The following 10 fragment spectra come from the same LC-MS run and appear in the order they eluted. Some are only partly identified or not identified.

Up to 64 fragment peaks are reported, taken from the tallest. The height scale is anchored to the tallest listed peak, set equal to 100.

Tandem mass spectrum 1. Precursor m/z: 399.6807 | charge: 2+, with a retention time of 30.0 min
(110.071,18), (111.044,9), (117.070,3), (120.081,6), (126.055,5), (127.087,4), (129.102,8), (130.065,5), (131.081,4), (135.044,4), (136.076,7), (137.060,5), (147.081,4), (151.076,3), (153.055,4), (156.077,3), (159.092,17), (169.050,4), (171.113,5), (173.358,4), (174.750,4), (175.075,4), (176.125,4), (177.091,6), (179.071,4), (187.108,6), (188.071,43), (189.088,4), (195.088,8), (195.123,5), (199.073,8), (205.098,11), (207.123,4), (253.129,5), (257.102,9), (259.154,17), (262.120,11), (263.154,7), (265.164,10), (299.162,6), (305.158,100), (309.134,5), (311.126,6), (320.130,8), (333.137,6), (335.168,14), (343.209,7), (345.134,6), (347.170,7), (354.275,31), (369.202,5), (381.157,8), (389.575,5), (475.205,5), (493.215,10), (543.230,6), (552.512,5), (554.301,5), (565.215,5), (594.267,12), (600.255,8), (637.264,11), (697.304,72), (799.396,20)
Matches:
- TPGHGSGW, probability 90%
Modified residues: none | Calculated monoisotopic mass: 797.3457 Da | Mass error: +1.5 ppm | Matched intensity: 25% | Taxon: Homo sapiens | Observed mass: 797.347 Da | Residues the ladder does not order: H4-S6
Fragment assignments: 110.07 -> immonium H, 159.09 -> immonium W, 171.11 -> a2, 205.10 -> y1, 262.12 -> y2, 493.22 -> internal PGHGSG, 543.23 -> y5, 594.27 -> b7, 600.26 -> y6, 697.30 -> y7

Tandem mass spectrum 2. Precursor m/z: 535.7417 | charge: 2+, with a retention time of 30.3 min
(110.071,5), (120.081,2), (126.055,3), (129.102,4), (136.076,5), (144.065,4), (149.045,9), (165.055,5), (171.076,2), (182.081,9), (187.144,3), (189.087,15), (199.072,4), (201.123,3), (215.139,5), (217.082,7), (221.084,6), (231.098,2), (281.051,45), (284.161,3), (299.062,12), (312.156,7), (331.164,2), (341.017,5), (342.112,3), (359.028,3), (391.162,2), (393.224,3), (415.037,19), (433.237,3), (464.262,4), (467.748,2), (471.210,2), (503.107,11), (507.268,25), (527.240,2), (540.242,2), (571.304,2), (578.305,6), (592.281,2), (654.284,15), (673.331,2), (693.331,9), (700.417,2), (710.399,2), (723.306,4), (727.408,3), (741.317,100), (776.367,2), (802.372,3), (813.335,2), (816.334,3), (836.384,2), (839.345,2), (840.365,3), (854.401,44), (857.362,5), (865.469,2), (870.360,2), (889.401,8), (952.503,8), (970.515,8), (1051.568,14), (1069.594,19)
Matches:
- DTISNRDSY, probability 98%
Modified residues: none | Calculated monoisotopic mass: 1069.4676 Da | Mass error: +1.1 ppm | Matched intensity: 45% | Taxon: Homo sapiens | Observed mass: 1069.469 Da | Residues the ladder does not order: D1-T2, R6-D7
Fragment assignments: 136.08 -> immonium Y, 182.08 -> y1, 187.14 -> internal TI-CO, 189.09 -> a2, 199.07 -> b2-H2O, 201.12 -> internal IS, 215.14 -> internal TI, 217.08 -> b2, 312.16 -> b3-H2O, 540.24 -> y4, 654.28 -> y5, 723.31 -> y6-H2O, 741.32 -> y6, 802.37 -> b7, 836.38 -> y7-H2O, 854.40 -> y7, 889.40 -> b8

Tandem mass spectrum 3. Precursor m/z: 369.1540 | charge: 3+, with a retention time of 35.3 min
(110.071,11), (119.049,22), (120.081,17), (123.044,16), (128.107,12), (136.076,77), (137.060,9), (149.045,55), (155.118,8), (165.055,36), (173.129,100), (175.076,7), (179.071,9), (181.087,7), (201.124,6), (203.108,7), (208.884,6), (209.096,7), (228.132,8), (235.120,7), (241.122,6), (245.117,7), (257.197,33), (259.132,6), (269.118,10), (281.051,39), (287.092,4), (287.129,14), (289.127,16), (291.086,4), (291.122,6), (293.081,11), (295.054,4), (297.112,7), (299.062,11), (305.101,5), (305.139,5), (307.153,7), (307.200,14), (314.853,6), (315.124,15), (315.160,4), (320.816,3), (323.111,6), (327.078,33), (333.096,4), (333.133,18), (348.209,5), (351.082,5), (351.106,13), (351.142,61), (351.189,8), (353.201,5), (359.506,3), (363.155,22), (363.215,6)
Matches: no reliable match
Observed mass: 1104.440 Da

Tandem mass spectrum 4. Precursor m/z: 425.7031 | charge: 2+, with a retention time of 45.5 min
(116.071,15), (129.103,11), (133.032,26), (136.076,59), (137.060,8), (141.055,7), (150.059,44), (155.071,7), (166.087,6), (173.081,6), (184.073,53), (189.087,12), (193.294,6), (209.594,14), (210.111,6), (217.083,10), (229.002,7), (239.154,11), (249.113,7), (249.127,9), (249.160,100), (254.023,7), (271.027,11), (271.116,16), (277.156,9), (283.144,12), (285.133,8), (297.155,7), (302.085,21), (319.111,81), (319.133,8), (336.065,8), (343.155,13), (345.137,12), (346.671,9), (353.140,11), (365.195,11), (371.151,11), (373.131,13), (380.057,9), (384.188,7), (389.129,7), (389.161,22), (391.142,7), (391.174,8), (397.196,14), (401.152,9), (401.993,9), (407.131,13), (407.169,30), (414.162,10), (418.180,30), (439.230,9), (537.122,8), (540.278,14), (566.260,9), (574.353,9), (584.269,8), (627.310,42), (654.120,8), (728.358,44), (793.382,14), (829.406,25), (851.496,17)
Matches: unassigned
Observed mass: 849.392 Da

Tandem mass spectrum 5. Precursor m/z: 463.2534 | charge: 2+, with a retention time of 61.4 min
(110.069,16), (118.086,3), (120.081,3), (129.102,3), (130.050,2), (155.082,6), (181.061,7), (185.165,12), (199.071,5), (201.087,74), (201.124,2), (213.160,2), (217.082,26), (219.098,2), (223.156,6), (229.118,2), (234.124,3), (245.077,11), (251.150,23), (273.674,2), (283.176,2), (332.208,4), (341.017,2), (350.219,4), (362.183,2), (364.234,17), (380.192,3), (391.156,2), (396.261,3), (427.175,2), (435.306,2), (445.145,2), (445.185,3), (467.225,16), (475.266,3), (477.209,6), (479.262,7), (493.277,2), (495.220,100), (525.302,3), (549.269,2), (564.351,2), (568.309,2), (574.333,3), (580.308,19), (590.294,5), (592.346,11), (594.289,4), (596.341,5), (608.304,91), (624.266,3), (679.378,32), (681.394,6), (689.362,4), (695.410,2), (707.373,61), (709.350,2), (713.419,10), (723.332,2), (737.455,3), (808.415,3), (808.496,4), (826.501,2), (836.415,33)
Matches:
- ELHDLVTV, probability 90%
Modified residues: none | Calculated monoisotopic mass: 924.4916 Da | Mass error: +0.6 ppm | Matched intensity: 59% | Taxon: Homo sapiens | Observed mass: 924.492 Da | Residues the ladder does not order: E1-H3
Fragment assignments: 110.07 -> immonium H, 118.09 -> y1, 185.17 -> internal LV-CO, 201.12 -> y2-H2O, 213.16 -> internal LV, 223.16 -> internal LH-CO, 229.12 -> internal DL, 251.15 -> internal LH, 362.18 -> b3-H2O, 380.19 -> b3, 467.23 -> a4, 477.21 -> b4-H2O, 479.26 -> internal LHDL, 495.22 -> b4, 580.31 -> a5, 590.29 -> b5-H2O, 608.30 -> b5, 679.38 -> a6, 689.36 -> b6-H2O, 707.37 -> b6, 808.42 -> b7

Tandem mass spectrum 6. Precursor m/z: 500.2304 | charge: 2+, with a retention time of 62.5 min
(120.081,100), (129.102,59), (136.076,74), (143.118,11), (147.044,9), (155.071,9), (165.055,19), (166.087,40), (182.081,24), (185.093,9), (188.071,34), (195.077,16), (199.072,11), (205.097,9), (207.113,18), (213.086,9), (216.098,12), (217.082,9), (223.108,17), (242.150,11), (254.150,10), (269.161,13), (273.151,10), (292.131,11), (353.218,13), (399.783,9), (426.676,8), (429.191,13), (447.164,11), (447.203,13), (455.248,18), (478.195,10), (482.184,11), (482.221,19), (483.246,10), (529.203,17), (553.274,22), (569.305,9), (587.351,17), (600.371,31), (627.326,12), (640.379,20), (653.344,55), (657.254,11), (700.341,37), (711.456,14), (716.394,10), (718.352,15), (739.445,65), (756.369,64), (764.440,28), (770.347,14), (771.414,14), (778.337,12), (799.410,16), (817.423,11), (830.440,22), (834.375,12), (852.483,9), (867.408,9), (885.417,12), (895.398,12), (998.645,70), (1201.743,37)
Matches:
- NEERFTGF, probability 90%
Modified residues: none | Calculated monoisotopic mass: 998.4458 Da | Mass error: +0.5 ppm | Matched intensity: 21% | Observed mass: 998.446 Da | Residues the ladder does not order: R4-T6
Fragment assignments: 120.08 -> immonium F, 166.09 -> y1, 205.10 -> y2-H2O, 216.10 -> a2, 223.11 -> y2, 627.33 -> y5, 756.37 -> y6, 834.38 -> b7, 867.41 -> y7-H2O, 885.42 -> y7

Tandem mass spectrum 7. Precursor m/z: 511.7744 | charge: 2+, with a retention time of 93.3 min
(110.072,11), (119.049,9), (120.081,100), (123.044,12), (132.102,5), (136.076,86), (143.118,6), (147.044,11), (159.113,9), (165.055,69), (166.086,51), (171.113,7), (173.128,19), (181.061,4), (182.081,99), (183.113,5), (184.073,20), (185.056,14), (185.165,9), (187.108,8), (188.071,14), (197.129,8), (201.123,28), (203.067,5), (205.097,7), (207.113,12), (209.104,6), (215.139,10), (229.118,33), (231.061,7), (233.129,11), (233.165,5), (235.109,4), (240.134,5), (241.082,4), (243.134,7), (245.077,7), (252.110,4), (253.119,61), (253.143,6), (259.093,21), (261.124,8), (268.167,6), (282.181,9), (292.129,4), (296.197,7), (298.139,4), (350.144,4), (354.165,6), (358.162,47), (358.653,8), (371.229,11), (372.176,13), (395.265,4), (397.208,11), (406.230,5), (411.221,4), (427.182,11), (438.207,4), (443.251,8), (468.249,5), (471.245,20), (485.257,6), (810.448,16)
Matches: no reliable match
Observed mass: 1021.534 Da

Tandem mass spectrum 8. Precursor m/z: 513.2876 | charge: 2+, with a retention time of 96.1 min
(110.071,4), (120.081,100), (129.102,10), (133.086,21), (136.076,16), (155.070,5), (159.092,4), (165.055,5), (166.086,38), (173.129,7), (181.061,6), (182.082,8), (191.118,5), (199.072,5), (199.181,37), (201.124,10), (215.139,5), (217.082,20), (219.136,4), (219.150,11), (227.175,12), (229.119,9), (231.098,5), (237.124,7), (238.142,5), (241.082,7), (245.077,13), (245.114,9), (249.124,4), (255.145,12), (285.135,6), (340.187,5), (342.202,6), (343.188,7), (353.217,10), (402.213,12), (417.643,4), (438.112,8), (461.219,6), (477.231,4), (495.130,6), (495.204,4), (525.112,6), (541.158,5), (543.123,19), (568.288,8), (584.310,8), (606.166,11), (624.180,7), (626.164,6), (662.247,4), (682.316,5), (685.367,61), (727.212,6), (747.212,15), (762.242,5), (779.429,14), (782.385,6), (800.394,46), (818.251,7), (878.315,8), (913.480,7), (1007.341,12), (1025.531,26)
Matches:
- LINTFSLAF, probability 75%
Observed mass: 1024.561 Da
Fragment assignments: 120.08 -> immonium F, 166.09 -> y1, 199.18 -> a2, 227.18 -> b2, 237.12 -> y2, 584.31 -> y5

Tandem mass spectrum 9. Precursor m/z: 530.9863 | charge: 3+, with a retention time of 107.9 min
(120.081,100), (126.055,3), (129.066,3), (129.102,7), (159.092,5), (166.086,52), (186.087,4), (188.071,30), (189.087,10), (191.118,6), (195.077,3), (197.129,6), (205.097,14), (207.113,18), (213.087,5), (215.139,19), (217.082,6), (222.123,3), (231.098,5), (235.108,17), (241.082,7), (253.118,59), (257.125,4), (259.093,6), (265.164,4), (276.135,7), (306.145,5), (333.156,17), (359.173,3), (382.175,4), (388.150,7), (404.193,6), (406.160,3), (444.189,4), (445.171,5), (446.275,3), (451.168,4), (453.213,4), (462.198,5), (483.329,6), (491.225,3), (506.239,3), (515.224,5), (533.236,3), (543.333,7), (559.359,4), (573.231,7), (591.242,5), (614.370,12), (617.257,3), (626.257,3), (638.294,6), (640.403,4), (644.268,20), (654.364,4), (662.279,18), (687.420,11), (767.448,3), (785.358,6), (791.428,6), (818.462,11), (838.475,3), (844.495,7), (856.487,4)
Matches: unidentified
Observed mass: 1589.937 Da

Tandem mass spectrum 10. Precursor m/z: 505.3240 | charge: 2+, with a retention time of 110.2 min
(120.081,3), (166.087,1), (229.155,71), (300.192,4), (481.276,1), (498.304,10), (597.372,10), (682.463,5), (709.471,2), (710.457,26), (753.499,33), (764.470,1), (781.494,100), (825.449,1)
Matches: none found
Observed mass: 1008.633 Da

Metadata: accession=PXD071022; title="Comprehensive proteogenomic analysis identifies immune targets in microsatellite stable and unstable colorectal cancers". The biological source of the sample is Homo sapiens. Sample conditions: material: primary tumor tissue (large intestine); clinical group: colorectal adenocarcinoma; extract: HLA class I peptides (W6/32 immunoprecipitation). A protease was not used on the sample before the peptides were measured. MS used: Orbitrap Ascend.